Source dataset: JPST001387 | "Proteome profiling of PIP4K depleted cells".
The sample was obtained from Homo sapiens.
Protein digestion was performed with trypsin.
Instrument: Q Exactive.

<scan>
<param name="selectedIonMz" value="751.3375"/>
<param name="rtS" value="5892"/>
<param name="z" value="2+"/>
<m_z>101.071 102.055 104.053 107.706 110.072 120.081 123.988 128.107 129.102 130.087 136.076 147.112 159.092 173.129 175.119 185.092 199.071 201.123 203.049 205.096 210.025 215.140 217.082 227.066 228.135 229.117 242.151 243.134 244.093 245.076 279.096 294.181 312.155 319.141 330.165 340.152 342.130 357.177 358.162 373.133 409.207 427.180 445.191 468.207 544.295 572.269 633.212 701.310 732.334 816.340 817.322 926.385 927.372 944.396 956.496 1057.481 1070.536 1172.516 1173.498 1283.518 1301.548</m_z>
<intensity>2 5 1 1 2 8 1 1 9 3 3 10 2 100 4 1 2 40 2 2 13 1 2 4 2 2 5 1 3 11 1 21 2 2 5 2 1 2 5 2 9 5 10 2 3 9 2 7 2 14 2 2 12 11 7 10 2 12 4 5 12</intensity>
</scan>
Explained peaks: 147.11 y1; 294.18 y2; 409.21 y3; 572.27 y4; 701.31 y5; 816.34 y6; 944.40 y7; 1057.48 y8; 1172.52 y9; 1301.55 y10; 201.12 b2; 330.17 b3; 445.19 b4; 129.10 y1-H2O; 130.09 y1-NH3; 926.39 y7-H2O; 927.37 y7-NH3; 312.16 b3-H2O; 427.18 b4-H2O; 173.13 a2; 215.14 LE-CO internal; 217.08 ED-CO internal; 227.07 ED-H2O internal; 229.12 DL internal; 242.15 LQ internal; 243.13 LE internal; 244.09 QD internal; 245.08 ED internal; 279.10 YD internal; 340.15 LED-H2O internal; 357.18 DLQ internal; 358.16 LED internal; 373.13 QDE internal; 101.07 imm(Q); 102.06 imm(E); 120.08 imm(F); 136.08 imm(Y)
Possible peptides:
1. SLEDLQDEYDFK, 99%
Elemental formula: C66H96N14O26 | Calculated mass: 1500.6620 Da | Matched intensity: 84% | Species: Homo sapiens | Measured neutral mass: 1500.660 Da | Residues whose order the peaks leave open: S1-L2